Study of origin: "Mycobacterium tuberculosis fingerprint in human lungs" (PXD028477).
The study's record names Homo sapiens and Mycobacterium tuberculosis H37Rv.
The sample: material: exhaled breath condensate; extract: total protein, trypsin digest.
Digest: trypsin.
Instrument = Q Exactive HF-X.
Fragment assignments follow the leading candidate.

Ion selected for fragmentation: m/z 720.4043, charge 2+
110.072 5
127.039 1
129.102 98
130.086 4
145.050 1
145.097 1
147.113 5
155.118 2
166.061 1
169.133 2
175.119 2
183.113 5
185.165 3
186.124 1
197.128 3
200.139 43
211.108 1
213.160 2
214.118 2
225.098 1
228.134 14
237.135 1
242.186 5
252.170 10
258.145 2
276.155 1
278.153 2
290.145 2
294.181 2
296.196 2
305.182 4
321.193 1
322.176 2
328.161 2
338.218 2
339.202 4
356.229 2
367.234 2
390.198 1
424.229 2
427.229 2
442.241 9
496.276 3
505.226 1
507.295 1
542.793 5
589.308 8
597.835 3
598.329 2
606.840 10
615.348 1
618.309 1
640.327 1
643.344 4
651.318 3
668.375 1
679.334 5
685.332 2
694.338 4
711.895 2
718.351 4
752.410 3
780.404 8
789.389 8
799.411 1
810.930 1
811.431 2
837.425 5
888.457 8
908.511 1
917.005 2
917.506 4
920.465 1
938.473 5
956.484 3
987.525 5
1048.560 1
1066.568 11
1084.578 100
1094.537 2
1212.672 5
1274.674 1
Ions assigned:
110.072  immonium H
129.102  y1-H2O
130.086  y1-NH3
147.113  y1
169.133  int PV-CO
197.128  int PV
200.139  a2
211.108  b2-NH3
228.134  b2
242.186  int LK
296.196  int PVV
305.182  y3
338.218  b3-H2O
339.202  b3-NH3
356.229  b3
367.234  int PVVA
424.229  y4-H2O
442.241  y4
496.276  int PVVAE
542.793  y10(2+)
589.308  y5
597.835  y11-H2O(2+)
598.329  y11-NH3(2+)
606.840  y11(2+)
643.344  int PVVAEF
711.895  precursor-NH3(2+)
718.351  y6
789.389  y7
888.457  y8
987.525  y9
1066.568  y10-H2O
1084.578  y10
1212.672  y11
Candidates, best first:
1. NLKPVVAEFHGTK | confident, 99%
Mods: none
Elemental formula: C66H106N18O18
Mass error: +0.6 ppm
Bonds covered: 10 of 12
From protein: Serotransferrin (TF, Q29443)
Taxon: Bos taurus
Order not shown by the fragments: N1-L2, G11-T12